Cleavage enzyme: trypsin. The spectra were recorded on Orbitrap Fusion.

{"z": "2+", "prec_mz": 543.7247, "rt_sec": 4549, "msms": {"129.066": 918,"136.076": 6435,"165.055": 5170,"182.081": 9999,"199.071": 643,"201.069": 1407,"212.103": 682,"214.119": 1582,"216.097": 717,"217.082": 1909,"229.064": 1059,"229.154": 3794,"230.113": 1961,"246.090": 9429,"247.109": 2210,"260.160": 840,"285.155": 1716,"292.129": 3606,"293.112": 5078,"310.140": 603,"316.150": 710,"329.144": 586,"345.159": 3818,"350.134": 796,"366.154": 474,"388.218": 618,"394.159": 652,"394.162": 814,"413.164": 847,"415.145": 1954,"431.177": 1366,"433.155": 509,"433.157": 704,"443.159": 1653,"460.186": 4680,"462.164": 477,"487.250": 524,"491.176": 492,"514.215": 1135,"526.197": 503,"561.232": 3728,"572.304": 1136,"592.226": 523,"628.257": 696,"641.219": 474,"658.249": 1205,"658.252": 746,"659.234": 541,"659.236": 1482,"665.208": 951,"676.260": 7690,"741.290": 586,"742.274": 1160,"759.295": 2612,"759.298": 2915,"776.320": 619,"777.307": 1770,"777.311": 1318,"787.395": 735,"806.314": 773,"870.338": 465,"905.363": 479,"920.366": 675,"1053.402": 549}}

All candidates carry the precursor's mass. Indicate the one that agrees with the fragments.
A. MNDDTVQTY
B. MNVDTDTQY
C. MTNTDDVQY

B. b and y ions that find a matching peak: 4 for A, 9 for B and 4 for C.

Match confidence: firm
Peak labels:
  136.076 Imm-Y
  182.081 y1
  199.071 int DT-H2O
  212.103 int TQ-H2O
  214.119 int NV
  217.082 int DT
  229.064 b2-NH3
  230.113 int TQ
  246.090 b2
  292.129 y2-H2O
  293.112 y2-NH3
  310.140 y2
  316.150 int VDT
  329.144 int NVD
  345.159 b3
  394.162 y3-NH3
  431.177 int VDTD
  433.157 int DTDT
  443.159 b4-NH3
  460.186 b4
  561.232 b5
  658.249 b6-H2O
  659.234 b6-NH3
  676.260 b6
  759.298 b7-H2O
  777.307 b7
  905.363 b8